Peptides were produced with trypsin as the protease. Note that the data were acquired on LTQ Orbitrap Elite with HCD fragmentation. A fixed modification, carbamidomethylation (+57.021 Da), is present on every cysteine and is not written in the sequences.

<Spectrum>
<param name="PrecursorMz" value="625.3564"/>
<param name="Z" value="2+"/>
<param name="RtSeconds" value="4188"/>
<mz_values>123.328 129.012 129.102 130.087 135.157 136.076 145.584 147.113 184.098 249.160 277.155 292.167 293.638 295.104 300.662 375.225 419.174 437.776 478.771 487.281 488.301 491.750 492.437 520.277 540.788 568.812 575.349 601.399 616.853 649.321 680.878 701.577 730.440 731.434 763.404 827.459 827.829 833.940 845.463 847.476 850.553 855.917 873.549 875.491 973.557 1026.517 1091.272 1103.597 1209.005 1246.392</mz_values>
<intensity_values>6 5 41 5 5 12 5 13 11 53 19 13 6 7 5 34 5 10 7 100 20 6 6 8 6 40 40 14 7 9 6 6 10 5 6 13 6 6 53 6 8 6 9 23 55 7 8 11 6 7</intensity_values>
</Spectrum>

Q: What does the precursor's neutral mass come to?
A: M = (m/z − 1.00728) × 2 = 1248.698 Da.

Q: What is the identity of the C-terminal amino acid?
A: K (lysine).

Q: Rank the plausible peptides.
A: LYKDEIIK(succ)K
Match confidence: secure, 99%
Lower-ranked matches: nothing close

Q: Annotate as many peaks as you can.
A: 147.11 [y1], 375.23 [y2], 601.40 [y4], 730.44 [y5], 845.46 [y6], 973.56 [y7], 487.28 [y7(2+)], 568.81 [y8(2+)], 277.16 [b2], 520.28 [b4], 649.32 [b5], 875.49 [b7], 1103.60 [b8], 129.10 [y1-H2O], 130.09 [y1-NH3], 827.46 [y6-H2O], 478.77 [y7-NH3(2+)], 249.16 [a2], 292.17 [int(YK)], 136.08 [Imm-Y]

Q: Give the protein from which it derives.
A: Dihydrolipoyllysine-residue succinyltransferase component of 2-oxoglutarate dehydrogenase complex, mitochondrial (KGD2, P19262), residues 278 to 286.

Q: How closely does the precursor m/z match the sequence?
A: The theoretical m/z is 625.3556, which gives an error of +1.4 ppm.